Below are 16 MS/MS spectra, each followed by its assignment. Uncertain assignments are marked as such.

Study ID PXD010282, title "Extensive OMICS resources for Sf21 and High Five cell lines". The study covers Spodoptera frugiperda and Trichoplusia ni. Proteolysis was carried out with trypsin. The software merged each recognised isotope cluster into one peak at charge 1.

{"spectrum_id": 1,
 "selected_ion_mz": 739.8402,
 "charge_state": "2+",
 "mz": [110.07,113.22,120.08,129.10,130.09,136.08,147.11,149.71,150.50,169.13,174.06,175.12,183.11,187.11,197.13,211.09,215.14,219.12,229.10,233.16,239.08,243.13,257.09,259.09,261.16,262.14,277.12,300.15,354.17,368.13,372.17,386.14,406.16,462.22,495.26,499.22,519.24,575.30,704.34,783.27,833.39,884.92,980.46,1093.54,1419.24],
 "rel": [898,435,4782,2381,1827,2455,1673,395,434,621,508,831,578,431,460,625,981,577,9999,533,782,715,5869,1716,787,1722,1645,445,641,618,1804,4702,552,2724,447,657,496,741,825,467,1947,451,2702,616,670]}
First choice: C[Pyro-carbamidomethyl]LELFEELAEDK
Confidence: likely
Neutral mass: 1477.666 Da
Explained peaks:
ion	m/z
Imm-F	120.08
y1-H2O+	129.10
y1-NH3+	130.09
y1+	147.11
int LE-CO	215.14
a2+	229.10
int LF-CO	233.16
b2-H2O+	239.08
int LE	243.13
b2+	257.09
int EE	259.09
int LF	261.16
y2+	262.14
int FE	277.12
int EEL-H2O	354.17
b3-H2O+	368.13
int EEL	372.17
b3+	386.14
int FEE	406.16
y4+	462.22
b4+	499.22
int ELFE	519.24
y5+	575.30
y6+	704.34
y7+	833.39
y8+	980.46
y9+	1093.54

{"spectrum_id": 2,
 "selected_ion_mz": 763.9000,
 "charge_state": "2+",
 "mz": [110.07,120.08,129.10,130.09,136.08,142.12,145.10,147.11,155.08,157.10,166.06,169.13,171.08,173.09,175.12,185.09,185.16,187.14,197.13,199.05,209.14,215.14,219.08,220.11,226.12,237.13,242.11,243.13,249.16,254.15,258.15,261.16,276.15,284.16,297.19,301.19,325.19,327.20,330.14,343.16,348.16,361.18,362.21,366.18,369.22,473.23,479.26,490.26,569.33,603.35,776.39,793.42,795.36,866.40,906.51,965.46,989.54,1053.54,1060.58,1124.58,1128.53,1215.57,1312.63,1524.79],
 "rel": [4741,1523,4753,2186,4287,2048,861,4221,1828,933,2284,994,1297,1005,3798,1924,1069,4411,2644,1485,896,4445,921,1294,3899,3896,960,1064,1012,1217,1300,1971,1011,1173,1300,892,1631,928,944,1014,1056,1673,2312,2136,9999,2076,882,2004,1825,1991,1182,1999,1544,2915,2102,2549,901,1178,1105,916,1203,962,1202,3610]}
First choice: LTSTAM[Oxidation]LW[Trp->Kynurenin]LQTNK
Confidence: very likely
Mass error: +2.9 ppm
Neutral mass: 1525.785 Da
Stretches of unproven order: L1-T2, S3-T4
Explained peaks:
ion	m/z
y1-H2O+	129.10
y1-NH3+	130.09
y1+	147.11
a2+	187.14
b2-H2O+	197.13
b2+	215.14
y2+	261.16
b3-H2O+	284.16
y3+	362.21
y4-NH3+	473.23
y4+	490.26
y5+	603.35
y6-NH3+	776.39
y6+	793.42
y7+	906.51
y8-CH4SO+	989.54
y8+	1053.54
y9-CH4SO+	1060.58
y9+	1124.58

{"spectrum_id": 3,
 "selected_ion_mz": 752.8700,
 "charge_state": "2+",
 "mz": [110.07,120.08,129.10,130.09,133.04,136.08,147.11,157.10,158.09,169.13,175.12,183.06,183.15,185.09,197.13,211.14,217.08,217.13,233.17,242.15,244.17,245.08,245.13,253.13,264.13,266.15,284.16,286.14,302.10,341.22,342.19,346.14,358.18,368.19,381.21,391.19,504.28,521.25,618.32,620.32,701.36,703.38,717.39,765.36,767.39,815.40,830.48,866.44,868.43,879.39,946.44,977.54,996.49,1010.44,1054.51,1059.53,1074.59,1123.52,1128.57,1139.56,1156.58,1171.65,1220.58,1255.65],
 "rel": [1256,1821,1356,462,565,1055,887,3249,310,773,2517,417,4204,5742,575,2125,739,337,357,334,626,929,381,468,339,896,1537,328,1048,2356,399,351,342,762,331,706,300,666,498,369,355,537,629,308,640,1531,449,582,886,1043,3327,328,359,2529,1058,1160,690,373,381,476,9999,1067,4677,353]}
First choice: SPVPIMNM[Oxidation]NLSER with an M+1 precursor
Confidence: near certain
Neutral mass: 1503.725 Da (M+1 peak)
Stretches of unproven order: S1-P2, S11-E12
Explained peaks:
ion	m/z
a2+	157.10
y1-NH3+	158.09
y1+	175.12
b2+	185.09
b3-H2O+	266.15
b3+	284.16
int PIM	342.19
b4+	381.21
y3+	391.19
y4+	504.28
y5+	618.32
y6-CH4SO+	701.36
y6+	765.36
y7-CH4SO+	815.40
y7+	879.39
y8-CH4SO+	946.44
y8+	1010.44
y9-CH4SO+	1059.53
y9+	1123.52
y10-CH4SO+	1156.58
y10+	1220.58
y11-CH4SO+	1255.65

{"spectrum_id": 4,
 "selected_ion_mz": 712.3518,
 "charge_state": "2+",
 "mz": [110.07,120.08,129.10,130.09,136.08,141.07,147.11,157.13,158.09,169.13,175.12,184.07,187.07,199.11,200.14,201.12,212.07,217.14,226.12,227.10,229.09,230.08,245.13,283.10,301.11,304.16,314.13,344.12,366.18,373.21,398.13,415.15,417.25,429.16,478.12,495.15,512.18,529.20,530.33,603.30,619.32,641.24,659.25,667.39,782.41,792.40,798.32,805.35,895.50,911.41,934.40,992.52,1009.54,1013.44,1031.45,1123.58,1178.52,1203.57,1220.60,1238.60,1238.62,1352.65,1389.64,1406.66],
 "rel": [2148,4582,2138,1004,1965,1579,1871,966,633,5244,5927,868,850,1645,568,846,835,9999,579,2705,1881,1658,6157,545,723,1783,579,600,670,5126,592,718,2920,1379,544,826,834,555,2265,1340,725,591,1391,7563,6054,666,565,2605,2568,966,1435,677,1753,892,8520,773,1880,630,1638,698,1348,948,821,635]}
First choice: AN[Deamidated]NNNIDHLLER
Confidence: near certain
Mass error: +2.7 ppm
Neutral mass: 1422.689 Da
Stretches of unproven order: none
Explained peaks:
ion	m/z
Imm-H	110.07
y1-NH3+	158.09
y1+	175.12
b2+	187.07
b3-H2O+	283.10
b3+	301.11
y2+	304.16
int N[Deamidated]NN	344.12
int IDH	366.18
b4-NH3+	398.13
y3+	417.25
b5+	529.20
y4+	530.33
y10++	619.32
y5+	667.39
y6+	782.41
y7+	895.50
y8-NH3+	992.52
y8+	1009.54
y9+	1123.58
y10-NH3+	1220.60
y11+	1352.65

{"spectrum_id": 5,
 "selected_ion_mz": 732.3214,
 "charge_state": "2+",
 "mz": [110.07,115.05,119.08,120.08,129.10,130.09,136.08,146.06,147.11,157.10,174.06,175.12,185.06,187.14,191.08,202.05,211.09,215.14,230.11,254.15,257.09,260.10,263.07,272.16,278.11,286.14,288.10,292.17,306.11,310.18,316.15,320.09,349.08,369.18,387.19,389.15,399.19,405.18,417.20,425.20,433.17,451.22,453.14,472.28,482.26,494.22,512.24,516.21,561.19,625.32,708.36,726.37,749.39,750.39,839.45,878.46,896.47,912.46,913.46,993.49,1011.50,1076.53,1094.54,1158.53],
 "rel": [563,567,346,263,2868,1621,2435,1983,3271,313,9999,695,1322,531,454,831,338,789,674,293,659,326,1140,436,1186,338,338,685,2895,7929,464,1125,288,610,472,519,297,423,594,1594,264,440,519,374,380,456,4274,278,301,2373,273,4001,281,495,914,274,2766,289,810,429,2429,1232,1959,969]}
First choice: SW[Dioxidation]M[Oxidation]DGLTLSDYK
Confidence: very likely
Mass error: -0.2 ppm
Neutral mass: 1462.628 Da
Stretches of unproven order: S1-W2
Explained peaks:
ion	m/z
y1-H2O+	129.10
y1-NH3+	130.09
Imm-Y	136.08
y1+	147.11
int LT-CO	187.14
int LT	215.14
int GLT-H2O	254.15
int M[Oxidation]D	263.07
int GLT	272.16
a2+	278.11
int DGL	286.14
b2-H2O+	288.10
y2-H2O+	292.17
b2+	306.11
y2+	310.18
int LSD	316.15
int M[Oxidation]DG	320.09
int DGLT	387.19
b3-CH4SO+	389.15
int TLSD	417.20
y3+	425.20
b3+	453.14
y4-H2O+	494.22
y4+	512.24
b5-CH4SO+	561.19
y5+	625.32
y6-H2O+	708.36
y6+	726.37
y7+	839.45
y8-H2O+	878.46
y8+	896.47
y9-H2O+	993.49
y9+	1011.50
y10-CH4SO+	1094.54
y10+	1158.53

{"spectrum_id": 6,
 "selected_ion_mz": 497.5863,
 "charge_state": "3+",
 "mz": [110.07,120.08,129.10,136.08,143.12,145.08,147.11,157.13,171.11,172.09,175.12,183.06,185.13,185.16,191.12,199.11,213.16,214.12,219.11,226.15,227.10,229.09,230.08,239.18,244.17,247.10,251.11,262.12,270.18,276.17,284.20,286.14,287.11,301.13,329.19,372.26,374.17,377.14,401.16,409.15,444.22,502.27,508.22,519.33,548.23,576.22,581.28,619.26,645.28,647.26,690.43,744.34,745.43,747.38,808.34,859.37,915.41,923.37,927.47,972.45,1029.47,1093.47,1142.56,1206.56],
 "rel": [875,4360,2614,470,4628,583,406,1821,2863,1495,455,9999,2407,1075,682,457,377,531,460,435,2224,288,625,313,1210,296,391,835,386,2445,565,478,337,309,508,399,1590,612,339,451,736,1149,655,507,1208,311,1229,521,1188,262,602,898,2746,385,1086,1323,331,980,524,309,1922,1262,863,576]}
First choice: IAVLGLDYHDM[Oxidation]AR with an M+1 precursor
Confidence: near certain
Neutral mass: 1489.737 Da (M+1 peak)
Stretches of unproven order: I1-A2, G5-L6, D10-A12
Explained peaks:
ion	m/z
Imm-H	110.07
Imm-Y	136.08
a2+	157.13
y1+	175.12
b2+	185.13
b3+	284.20
y3-CH4SO+	329.19
y4-CH4SO+	444.22
y4+	508.22
y5-CH4SO+	581.28
y5+	645.28
y6-CH4SO+	744.34
y6+	808.34
y7-CH4SO+	859.37
y7+	923.37
y8-CH4SO+	972.45
y9-CH4SO+	1029.47
y9+	1093.47
y10-CH4SO+	1142.56
y10+	1206.56

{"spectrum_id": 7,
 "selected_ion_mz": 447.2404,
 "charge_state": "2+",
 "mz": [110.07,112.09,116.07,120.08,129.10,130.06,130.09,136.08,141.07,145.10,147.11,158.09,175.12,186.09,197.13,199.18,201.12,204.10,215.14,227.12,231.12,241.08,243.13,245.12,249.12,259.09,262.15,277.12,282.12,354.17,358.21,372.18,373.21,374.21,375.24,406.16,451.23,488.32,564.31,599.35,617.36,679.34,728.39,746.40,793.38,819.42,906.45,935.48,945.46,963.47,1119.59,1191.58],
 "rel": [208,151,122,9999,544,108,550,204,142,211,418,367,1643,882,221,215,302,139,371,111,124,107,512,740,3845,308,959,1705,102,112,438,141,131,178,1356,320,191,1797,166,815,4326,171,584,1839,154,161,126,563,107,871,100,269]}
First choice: FEELLSR
Confidence: near certain
Mass error: +0.9 ppm
Neutral mass: 892.466 Da
Stretches of unproven order: none
Explained peaks:
ion	m/z
Imm-R-NH3	112.09
Imm-F	120.08
y1-NH3+	158.09
y1+	175.12
int LS	201.12
int EL-CO	215.14
int EE-H2O	241.08
int EL	243.13
y2-NH3+	245.12
a2+	249.12
int EE	259.09
y2+	262.15
b2+	277.12
int EEL-H2O	354.17
y3-NH3+	358.21
int EEL	372.18
y3+	375.24
b3+	406.16
y4+	488.32
y5-H2O+	599.35
y5+	617.36
y6-H2O+	728.39
y6+	746.40

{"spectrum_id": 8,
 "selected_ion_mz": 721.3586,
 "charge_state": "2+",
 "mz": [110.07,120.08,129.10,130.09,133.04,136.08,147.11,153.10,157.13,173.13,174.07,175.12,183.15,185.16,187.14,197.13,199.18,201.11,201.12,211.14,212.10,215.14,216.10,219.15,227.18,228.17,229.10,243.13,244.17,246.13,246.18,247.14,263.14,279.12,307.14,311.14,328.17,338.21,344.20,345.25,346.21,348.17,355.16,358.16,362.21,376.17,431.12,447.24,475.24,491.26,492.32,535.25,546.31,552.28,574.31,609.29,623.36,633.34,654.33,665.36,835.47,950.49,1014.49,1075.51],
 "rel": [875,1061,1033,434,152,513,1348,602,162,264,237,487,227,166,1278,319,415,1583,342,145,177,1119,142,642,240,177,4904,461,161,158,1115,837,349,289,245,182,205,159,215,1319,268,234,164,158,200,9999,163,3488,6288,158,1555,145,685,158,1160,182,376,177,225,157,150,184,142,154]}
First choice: EILATC[Carbamidomethyl]VYLAC[Carbamidomethyl]K with an M+1 precursor
Confidence: likely
Neutral mass: 1440.703 Da (M+1 peak)
Explained peaks:
ion	m/z
y1-H2O+	129.10
y1-NH3+	130.09
Imm-C(cam)	133.04
Imm-Y	136.08
y1+	147.11
a2+	215.14
b2+	243.13
y2+	307.14
b3-H2O+	338.21
y4+	491.26
y5+	654.33

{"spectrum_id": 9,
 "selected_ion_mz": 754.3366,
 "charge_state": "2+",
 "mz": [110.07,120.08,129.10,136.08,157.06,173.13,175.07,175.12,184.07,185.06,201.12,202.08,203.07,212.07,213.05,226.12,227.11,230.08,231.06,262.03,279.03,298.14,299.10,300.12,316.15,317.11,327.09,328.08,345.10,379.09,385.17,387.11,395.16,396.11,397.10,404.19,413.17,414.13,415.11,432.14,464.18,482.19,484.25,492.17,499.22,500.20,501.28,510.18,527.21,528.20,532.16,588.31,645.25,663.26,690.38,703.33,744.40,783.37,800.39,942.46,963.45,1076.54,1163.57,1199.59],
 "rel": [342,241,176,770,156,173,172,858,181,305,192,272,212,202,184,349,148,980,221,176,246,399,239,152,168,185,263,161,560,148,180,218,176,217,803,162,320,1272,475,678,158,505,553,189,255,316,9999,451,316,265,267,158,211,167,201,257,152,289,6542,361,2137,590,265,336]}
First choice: DNN[Deamidated]SLYPSDPQTR
Confidence: likely
Lower-ranked matches: DN[Deamidated]NSLYPSDPQTR [long shot]
Neutral mass: 1506.659 Da
Explained peaks, assuming the first:
ion	m/z
Imm-Y	136.08
int SL-CO	173.13
int N[Deamidated]S-CO	175.07
y1+	175.12
int N[Deamidated]S-H2O	185.06
int SL	201.12
a2+	202.08
int N[Deamidated]S	203.07
b2-H2O+	212.07
b2-NH3+	213.05
int PQ	226.12
b2+	230.08
int N[Deamidated]SL-H2O	298.14
int PSD	300.12
int N[Deamidated]SL	316.15
a3+	317.11
b3-H2O+	327.09
b3-NH3+	328.08
b3+	345.10
b4-H2O+	414.13
b4-NH3+	415.11
b4+	432.14
y4-NH3+	484.25
y4+	501.28
b5-H2O+	527.21
b5-NH3+	528.20
y6+	703.33
y7-NH3+	783.37
y7+	800.39
y8+	963.45
y9+	1076.54
y10+	1163.57

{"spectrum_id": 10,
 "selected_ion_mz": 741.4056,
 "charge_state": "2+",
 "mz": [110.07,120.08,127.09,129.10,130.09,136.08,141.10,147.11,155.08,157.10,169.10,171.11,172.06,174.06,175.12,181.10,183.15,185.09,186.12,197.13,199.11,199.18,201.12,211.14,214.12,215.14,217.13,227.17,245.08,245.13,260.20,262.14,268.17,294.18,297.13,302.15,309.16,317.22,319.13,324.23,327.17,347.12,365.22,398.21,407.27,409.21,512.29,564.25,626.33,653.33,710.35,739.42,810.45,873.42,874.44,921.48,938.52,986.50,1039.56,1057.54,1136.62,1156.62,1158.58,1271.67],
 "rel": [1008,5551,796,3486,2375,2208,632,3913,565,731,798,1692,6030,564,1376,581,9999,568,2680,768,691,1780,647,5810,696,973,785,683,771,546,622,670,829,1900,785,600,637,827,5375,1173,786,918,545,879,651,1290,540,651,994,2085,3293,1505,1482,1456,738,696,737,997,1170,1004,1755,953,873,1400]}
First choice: PILTALYGPFFDK
Confidence: near certain
Mass error: +0.0 ppm
Neutral mass: 1480.797 Da
Stretches of unproven order: P1-I2, P9-F10
Explained peaks:
ion	m/z
Imm-F	120.08
int GP-CO	127.09
y1-H2O+	129.10
y1-NH3+	130.09
Imm-Y	136.08
y1+	147.11
int GP	155.08
a2+	183.15
int LT-H2O	197.13
int IL-CO	199.18
b2+	211.14
int LT	215.14
int PF-CO	217.13
int IL	227.17
int PF	245.13
y2+	262.14
int GPF	302.15
b3+	324.23
b4-H2O+	407.27
y3+	409.21
y5+	653.33
y6+	710.35
y7+	873.42
y8+	986.50
y9+	1057.54
y10+	1158.58
y11+	1271.67

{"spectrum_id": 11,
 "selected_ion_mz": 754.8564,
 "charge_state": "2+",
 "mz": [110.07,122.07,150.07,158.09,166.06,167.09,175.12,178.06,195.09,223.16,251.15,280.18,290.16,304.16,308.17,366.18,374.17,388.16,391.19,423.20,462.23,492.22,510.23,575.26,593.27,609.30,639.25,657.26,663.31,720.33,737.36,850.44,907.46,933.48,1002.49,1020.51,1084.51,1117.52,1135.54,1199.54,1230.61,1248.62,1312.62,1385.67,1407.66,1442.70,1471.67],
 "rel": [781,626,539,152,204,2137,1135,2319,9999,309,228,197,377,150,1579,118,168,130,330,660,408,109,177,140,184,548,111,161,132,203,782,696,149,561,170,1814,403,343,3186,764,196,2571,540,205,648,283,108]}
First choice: GHIDSM[Oxidation]IQFASER with an M+2 precursor
Confidence: near certain
Neutral mass: 1507.698 Da (M+2 peak)
Stretches of unproven order: G1-H2
Explained peaks:
ion	m/z
Imm-H	110.07
y1-NH3+	158.09
a2+	167.09
y1+	175.12
b2+	195.09
int HI-CO	223.16
int HI	251.15
a3+	280.18
b3-H2O+	290.16
y2+	304.16
b3+	308.17
int HID	366.18
y3-NH3+	374.17
y3+	391.19
b4+	423.20
y4+	462.23
b5-H2O+	492.22
b5+	510.23
b11-H2O++	593.27
y5+	609.30
b6-H2O+	639.25
b6+	657.26
y6-NH3+	720.33
y6+	737.36
y7+	850.44
y8-CH4SO+	933.48
y9-CH4SO+	1020.51
y9+	1084.51
y10-CH4SO+	1135.54
y10+	1199.54
y11-CH4SO+	1248.62
y11+	1312.62
y12-CH4SO+	1385.67

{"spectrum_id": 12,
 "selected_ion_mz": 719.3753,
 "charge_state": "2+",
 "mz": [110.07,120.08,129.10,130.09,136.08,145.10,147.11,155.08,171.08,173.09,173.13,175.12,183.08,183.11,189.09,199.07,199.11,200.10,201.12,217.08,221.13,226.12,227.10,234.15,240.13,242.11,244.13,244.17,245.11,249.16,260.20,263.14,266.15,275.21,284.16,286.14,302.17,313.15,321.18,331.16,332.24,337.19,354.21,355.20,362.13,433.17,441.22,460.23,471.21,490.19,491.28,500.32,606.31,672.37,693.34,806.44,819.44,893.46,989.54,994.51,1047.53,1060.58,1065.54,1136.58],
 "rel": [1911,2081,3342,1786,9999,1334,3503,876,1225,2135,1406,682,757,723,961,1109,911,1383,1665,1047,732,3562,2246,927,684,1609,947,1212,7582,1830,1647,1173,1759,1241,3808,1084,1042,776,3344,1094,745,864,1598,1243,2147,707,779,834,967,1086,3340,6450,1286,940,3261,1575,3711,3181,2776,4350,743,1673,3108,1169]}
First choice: LSTAATSLSN[Deamidated]GISSK
Confidence: near certain
Mass error: +0.1 ppm
Neutral mass: 1436.736 Da
Stretches of unproven order: L1-S2, S7-L8, G11-I12
Explained peaks:
ion	m/z
y1-H2O+	129.10
y1-NH3+	130.09
y1+	147.11
a2+	173.13
b2-H2O+	183.11
b2+	201.12
int TAA-H2O	226.12
y2+	234.15
int TAA	244.13
b3-H2O+	284.16
int N[Deamidated]GI	286.14
b3+	302.17
y3+	321.18
int STAA	331.16
b4-H2O+	355.20
y5+	491.28
y6+	606.31
y7+	693.34
y9+	893.46
y10+	994.51
y11-H2O+	1047.53
y11+	1065.54
y12+	1136.58

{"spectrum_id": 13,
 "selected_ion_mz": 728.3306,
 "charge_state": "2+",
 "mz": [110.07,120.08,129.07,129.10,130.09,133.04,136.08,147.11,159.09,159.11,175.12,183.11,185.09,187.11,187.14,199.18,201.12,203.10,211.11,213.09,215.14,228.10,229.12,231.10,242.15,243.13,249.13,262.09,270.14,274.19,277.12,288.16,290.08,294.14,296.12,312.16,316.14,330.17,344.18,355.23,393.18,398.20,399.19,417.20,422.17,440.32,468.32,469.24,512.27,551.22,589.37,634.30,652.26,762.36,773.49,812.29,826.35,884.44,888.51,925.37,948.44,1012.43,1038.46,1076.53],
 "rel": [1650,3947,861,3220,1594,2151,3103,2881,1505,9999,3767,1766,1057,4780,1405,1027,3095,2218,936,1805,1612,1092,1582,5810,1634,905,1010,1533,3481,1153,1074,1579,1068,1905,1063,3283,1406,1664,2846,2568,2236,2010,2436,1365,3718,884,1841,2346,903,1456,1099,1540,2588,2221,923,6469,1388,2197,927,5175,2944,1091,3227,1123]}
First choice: SVTELIC[Carbamidomethyl]TEC[Carbamidomethyl]DK with an M+1 precursor
Confidence: near certain
Neutral mass: 1454.647 Da (M+1 peak)
Stretches of unproven order: S1-V2, C10-D11
Explained peaks:
ion	m/z
y1-H2O+	129.10
y1-NH3+	130.09
Imm-C(cam)	133.04
y1+	147.11
a2+	159.11
b2+	187.11
b3-H2O+	270.14
b3+	288.16
int VTE-H2O	312.16
int VTE	330.17
int TEL	344.18
b4-H2O+	399.19
b4+	417.20
y3+	422.17
b5-H2O+	512.27
y4+	551.22
y5+	652.26
y6+	812.29
y7+	925.37
y8+	1038.46

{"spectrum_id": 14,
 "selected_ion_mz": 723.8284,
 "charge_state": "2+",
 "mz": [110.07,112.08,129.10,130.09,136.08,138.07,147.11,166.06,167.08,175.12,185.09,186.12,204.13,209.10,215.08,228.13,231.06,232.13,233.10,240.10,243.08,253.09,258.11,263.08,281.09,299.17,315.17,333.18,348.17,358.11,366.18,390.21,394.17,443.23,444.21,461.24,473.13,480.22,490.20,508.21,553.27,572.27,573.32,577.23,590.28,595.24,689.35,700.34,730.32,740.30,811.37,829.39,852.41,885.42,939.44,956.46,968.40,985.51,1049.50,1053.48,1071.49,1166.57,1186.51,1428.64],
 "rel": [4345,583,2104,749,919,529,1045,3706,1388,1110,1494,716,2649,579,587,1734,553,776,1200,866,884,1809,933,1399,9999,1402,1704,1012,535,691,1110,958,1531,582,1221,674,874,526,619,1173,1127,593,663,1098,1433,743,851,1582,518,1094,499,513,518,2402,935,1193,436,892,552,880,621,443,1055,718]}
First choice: [Formyl]-HDLNSYVEQEGK
Confidence: very likely
Mass error: -0.0 ppm
Neutral mass: 1445.642 Da
Stretches of unproven order: none
Explained peaks:
ion	m/z
Imm-H	110.07
y1-H2O+	129.10
y1-NH3+	130.09
Imm-Y	136.08
a1+	138.07
y1+	147.11
b1+	166.06
y2-H2O+	186.12
y2+	204.13
int LN	228.13
int EQ-H2O	240.10
a2+	253.09
int EQ	258.11
b2-H2O+	263.08
b2+	281.09
y3-H2O+	315.17
y3+	333.18
a3+	366.18
b3+	394.17
y4-H2O+	443.23
y4-NH3+	444.21
y4+	461.24
a4+	480.22
b4-H2O+	490.20
b4+	508.21
y5-H2O+	572.27
b5-H2O+	577.23
y5+	590.28
b5+	595.24
y6+	689.35
b6-H2O+	740.30
y7+	852.41
y8+	939.44
b8-H2O+	968.40
y9+	1053.48
y10+	1166.57

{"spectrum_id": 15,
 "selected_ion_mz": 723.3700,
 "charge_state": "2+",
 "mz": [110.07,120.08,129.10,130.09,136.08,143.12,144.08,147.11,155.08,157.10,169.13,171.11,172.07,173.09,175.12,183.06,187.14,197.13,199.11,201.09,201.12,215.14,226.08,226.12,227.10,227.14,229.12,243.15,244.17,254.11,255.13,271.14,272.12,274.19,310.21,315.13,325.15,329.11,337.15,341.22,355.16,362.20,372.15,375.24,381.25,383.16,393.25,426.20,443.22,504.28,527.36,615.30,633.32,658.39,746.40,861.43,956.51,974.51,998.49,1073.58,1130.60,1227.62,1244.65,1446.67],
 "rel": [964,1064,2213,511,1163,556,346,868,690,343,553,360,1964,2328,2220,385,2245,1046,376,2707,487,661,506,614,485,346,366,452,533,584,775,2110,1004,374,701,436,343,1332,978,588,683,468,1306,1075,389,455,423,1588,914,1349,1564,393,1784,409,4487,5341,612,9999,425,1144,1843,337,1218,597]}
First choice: AENGVLDIEETVR with an M+1 precursor
Confidence: near certain
Neutral mass: 1444.725 Da (M+1 peak)
Stretches of unproven order: A1-E2
Explained peaks:
ion	m/z
int GV-CO	129.10
int NG-CO	144.08
int GV	157.10
int NG	172.07
a2+	173.09
y1+	175.12
b2+	201.09
int TV	201.12
int LD	229.12
int NGV	271.14
y2+	274.19
b3+	315.13
b4+	372.15
y3+	375.24
y4+	504.28
y5+	633.32
y6+	746.40
y7+	861.43
y8-H2O+	956.51
y8+	974.51
y9+	1073.58
y10+	1130.60
y11-NH3+	1227.62
y11+	1244.65

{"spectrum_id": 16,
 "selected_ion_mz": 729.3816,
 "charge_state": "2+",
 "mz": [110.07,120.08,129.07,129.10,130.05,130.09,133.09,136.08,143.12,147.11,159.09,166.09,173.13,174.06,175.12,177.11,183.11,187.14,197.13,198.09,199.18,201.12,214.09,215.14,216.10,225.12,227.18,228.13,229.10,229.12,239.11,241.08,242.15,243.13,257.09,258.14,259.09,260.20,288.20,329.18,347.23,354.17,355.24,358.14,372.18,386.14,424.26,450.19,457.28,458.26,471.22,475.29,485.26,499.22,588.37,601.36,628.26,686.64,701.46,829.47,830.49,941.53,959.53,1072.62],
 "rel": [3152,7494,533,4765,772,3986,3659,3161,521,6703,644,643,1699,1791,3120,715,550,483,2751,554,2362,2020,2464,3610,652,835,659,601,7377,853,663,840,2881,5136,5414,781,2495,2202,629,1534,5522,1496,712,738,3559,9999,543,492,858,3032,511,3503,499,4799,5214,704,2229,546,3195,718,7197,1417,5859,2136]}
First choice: C[Pyro-carbamidomethyl]LELEEILQSLK
Confidence: likely
Neutral mass: 1456.749 Da
Explained peaks:
ion	m/z
y1-H2O+	129.10
y1-NH3+	130.09
y1+	147.11
int SL-CO	173.13
int SL-H2O	183.11
int QS-H2O	198.09
int IL-CO	199.18
int SL	201.12
int LE-CO	215.14
int QS	216.10
int LE-H2O	225.12
int IL	227.18
a2+	229.10
int EE-H2O	241.08
int LQ	242.15
int LE	243.13
b2+	257.09
int EE	259.09
y2+	260.20
int LQS	329.18
y3+	347.23
int ELE-H2O	354.17
int ILQ	355.24
a3+	358.14
int ELE	372.18
b3+	386.14
y4-H2O+	457.28
y4-NH3+	458.26
a4+	471.22
y4+	475.29
int LELE	485.26
b4+	499.22
y5+	588.37
b5+	628.26
y6+	701.46
y7+	830.49
y8-H2O+	941.53
y8+	959.53
y9+	1072.62